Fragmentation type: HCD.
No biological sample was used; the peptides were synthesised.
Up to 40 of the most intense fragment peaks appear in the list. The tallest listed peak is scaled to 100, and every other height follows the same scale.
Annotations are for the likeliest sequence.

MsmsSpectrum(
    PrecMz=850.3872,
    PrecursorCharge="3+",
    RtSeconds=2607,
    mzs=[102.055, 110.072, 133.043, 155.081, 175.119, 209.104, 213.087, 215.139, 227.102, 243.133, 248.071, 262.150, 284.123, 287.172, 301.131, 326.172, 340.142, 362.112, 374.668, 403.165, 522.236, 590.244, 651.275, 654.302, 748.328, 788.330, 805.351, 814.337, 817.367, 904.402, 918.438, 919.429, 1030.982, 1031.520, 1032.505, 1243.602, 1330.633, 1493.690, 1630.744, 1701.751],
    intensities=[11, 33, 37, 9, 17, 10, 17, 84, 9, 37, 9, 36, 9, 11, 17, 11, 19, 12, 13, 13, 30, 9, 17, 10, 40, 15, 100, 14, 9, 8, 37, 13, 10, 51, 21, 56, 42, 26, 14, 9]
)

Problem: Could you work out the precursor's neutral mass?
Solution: Applying (m/z − 1.00728) × 3 yields 2548.140 Da.

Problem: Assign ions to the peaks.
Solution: imm(E) 102.055 | imm(H) 110.072 | imm(C(cam)) 133.043 | internal-GP 155.081 | y(1)+ 175.119 | internal-AH 209.104 | internal-PD 213.087 | a(2)+ 215.139 | internal-PE 227.102 | b(2)+ 243.133 | internal-C[Carbamidomethyl]S 248.071 | y(2)+ 262.150 | internal-GPE 284.123 | internal-HY 301.131 | internal-PDL 326.172 | internal-MAH 340.142 | internal-C[Carbamidomethyl]SGG 362.112 | y(6)++ 374.668 | b(3)+ 403.165 | y(4)+ 522.236 | y(5)+ 651.275 | y(6)+ 748.328 | y(7)-NH3+ 788.330 | y(7)+ 805.351 | y(8)+ 918.438 | y(9)+ 1031.520 | y(11)+ 1243.602 | y(12)+ 1330.633 | y(13)+ 1493.690 | y(14)+ 1630.744

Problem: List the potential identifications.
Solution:
  LEC[Carbamidomethyl]SGGIMAHYSPDLLGPEMESR [very high, 99%]

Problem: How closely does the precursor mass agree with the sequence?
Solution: +0.1 ppm, based on a calculated m/z of 850.3872.

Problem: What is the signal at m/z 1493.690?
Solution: Peak at m/z 1493.690, assigned y(13)+: the last 13 residues (YSPDLLGPEMESR), charge 1+.